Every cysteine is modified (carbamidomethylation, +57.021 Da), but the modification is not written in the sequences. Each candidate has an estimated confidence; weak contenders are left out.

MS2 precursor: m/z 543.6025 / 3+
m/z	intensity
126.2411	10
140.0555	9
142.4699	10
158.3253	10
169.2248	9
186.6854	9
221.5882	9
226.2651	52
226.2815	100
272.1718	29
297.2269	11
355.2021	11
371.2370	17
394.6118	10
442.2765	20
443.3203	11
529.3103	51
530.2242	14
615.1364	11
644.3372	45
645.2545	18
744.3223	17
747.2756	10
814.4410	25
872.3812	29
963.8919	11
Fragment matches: 272.1718: y2, 371.2370: y3, 442.2765: y4, 529.3103: y5, 530.2242: b5, 644.3372: y6, 645.2545: b6, 744.3223: b7, 814.4410: y8, 872.3812: b9
Best match: DPGM(ox)LDVAGLDSAVPR
Confidence: 98%
Molecular formula: C68H113N19O25S | Share of listed intensity explained: 47% | Bond coverage: 10 of 15 | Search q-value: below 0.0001

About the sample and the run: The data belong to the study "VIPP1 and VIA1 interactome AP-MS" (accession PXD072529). Species listed for the study: Synechocystis sp. PCC 6803 and Chlamydomonas reinhardtii. The proteins underwent trypsin digestion. Peptides were fragmented with HCD.